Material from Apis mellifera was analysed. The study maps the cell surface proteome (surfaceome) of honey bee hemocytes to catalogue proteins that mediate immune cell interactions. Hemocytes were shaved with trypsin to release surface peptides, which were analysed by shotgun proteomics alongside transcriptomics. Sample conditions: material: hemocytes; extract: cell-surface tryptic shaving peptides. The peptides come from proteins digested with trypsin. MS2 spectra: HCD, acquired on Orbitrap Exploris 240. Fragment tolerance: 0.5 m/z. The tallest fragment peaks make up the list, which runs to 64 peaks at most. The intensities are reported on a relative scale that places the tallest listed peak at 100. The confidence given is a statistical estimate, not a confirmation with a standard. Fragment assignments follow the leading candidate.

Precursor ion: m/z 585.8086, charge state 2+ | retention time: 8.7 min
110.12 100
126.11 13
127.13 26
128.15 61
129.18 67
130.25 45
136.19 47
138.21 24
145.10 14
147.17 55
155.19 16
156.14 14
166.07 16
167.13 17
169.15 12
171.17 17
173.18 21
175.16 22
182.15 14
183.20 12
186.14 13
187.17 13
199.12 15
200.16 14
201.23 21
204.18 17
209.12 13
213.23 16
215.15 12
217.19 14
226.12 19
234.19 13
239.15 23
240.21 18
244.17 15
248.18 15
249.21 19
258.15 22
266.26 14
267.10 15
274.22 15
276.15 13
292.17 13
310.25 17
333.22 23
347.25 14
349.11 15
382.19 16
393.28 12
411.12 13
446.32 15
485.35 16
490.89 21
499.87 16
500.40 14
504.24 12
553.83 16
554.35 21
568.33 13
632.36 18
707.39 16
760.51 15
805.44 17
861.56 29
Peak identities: imm(H) at 110.12; y1-H2O at 129.18; a2 at 145.10; y1 at 147.17; b2-H2O at 155.19; b2 at 173.18; y2 at 276.15; b3-H2O at 292.17; b3 at 310.25; y3 at 333.22; b4-H2O at 393.28; y4 at 446.32; y9^2+ at 499.87; y6 at 632.36; b7-H2O at 707.39; y7 at 760.51; y8 at 861.56
Candidate peptides: {"ATHTQSVLGEK": 0.99}
Mods: none; Molecular formula: C49H83N15O18; Theoretical neutral mass: 1169.6041 Da; Matched intensity: 35%; Cleavages seen: 8 of 10; Species: Apis mellifera; Neutral mass: 1169.603 Da; Termini: one end was not made by the enzyme